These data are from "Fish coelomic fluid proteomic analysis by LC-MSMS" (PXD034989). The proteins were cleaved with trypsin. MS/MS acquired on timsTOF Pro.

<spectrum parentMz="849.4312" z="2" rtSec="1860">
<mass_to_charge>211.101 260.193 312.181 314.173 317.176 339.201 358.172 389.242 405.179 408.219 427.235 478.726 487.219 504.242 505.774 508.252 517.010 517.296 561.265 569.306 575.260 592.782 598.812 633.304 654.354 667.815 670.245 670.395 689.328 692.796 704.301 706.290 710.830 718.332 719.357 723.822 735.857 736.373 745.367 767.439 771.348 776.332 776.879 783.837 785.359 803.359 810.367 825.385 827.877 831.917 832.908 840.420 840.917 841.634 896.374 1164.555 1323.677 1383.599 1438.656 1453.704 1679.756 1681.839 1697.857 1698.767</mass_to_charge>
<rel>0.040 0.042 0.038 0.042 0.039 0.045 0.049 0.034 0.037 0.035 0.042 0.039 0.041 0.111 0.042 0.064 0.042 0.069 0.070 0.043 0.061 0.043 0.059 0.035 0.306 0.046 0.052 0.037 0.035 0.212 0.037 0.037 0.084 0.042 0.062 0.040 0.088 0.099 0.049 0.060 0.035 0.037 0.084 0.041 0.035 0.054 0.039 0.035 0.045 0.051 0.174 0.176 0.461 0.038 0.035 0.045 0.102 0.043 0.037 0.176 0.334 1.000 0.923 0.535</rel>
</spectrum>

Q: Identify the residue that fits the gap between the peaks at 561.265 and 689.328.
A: Spacing 128.063 -> glutamine (Q), residue mass 128.059.

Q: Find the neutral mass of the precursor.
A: (m/z − 1.00728) × 2 = 1696.848 Da.

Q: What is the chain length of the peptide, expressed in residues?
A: The peptide has 14 residues.

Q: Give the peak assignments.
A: 260.193 y2 | 389.242 y3 | 517.296 y4 | 654.354 y5 | 767.439 y6 | 569.306 y9 2+ | 1323.677 y11 | 735.857 y12 2+ | 504.242 b4 | 561.265 b5 | 689.328 b6 | 803.359 b7 | 1438.656 b12 | 1453.704 y12-NH3 | 776.879 y13-NH3 2+ | 358.172 b3-NH3 | 487.219 b4-NH3 | 785.359 b7-H2O | 1164.555 b10-NH3 | 710.830 b12-H2O 2+ | 840.420 p-H2O 2+ | 840.917 p-NH3 2+ | 1697.857 p | 508.252 internal IHQE

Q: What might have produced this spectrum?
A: QVFEGQNQIHQEIK
How sure: almost certain, 99%
Alternative assignments: none in contention

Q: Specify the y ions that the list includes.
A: y2, y3, y4, y5, y6, y9, y11 and y12.